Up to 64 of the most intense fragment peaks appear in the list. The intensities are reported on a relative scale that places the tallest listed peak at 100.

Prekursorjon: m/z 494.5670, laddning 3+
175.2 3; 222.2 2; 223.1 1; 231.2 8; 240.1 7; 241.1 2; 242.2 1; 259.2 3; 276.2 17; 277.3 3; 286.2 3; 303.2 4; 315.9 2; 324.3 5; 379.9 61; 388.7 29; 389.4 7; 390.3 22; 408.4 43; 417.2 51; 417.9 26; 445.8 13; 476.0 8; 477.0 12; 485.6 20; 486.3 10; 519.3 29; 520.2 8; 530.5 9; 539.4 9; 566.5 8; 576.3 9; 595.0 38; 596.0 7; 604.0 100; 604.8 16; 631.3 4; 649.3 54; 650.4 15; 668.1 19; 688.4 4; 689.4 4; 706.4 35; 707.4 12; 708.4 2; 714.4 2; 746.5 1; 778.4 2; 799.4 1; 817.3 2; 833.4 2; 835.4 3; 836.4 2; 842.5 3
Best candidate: FKEE[+57.0215]DEKESQR (outside chance, 35%) or FKEEDE[+57.0215]KESQR (outside chance, 15%) or FKEED[+57.0215]EKESQR (outside chance, 15%) or FKE[+57.0215]EDEKESQR (outside chance, 5%)
Fragment matches for the first candidate: 175.2 -> y1; 259.2 -> b2-NH3; 276.2 -> b2; 286.2 -> y2-NH3; 303.2 -> y2; 324.3 -> y5++; 379.9 -> y6-H2O++; 388.7 -> y6++; 390.3 -> y3; 445.8 -> y10+++; 519.3 -> y4; 520.2 -> y4 M+1; 530.5 -> y8-H2O++; 539.4 -> y8++; 595.0 -> y9-H2O++; 604.0 -> y9++; 668.1 -> y10++; 688.4 -> b5-H2O; 706.4 -> b5; 707.4 -> b5 M+1; 817.3 -> b6-H2O; 835.4 -> b6; 836.4 -> b6 M+1

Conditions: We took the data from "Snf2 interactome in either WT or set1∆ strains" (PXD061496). Material from Saccharomyces cerevisiae was analysed. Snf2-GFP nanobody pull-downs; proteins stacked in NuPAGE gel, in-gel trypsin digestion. Recorded for this sample: material: Snf2-GFP affinity purification; extract: GFP nanobody pull-down, in-gel trypsin digest. The sample was digested using trypsin. Data were collected on Orbitrap Fusion. The fragment scans are low resolution (about ±0.5 m/z).